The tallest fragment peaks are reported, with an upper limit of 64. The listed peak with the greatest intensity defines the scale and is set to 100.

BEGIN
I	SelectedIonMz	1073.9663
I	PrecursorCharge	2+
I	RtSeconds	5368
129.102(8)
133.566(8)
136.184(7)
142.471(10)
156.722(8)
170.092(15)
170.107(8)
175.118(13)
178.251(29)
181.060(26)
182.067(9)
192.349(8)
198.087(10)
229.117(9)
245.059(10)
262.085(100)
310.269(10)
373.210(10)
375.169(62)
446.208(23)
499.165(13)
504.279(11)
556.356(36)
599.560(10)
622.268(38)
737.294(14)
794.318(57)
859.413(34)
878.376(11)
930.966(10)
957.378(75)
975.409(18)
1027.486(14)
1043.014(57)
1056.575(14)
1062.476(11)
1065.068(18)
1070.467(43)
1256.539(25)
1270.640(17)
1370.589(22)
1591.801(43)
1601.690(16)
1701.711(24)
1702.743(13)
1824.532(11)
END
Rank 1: NM(ox)LATTENWLYGDGDDSTK, probability 0.99
PTMs: oxidation on M2 | Calculated mass: 2145.9161 Da | Precursor error: +0.9 ppm | Bonds covered: 10 of 18 | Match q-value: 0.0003 | Order taken from the database: N1-M2, T5-E7, G14-K19
Ion assignments: y6 at 622.268; y7 at 737.294; y8 at 794.318; y9 at 957.378; y10 at 1070.467; y11 at 1256.539; y12 at 1370.589; y15 at 1701.711; b2 at 262.085; b3 at 375.169; b4 at 446.208; y1-H2O at 129.102; y16-NH3^2+ at 878.376; b2-CH4SO at 198.087; b2-NH3 at 245.059

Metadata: Sample conditions: organism: Saccharomyces cerevisiae. The proteins had been digested by trypsin. Fragmentation = HCD.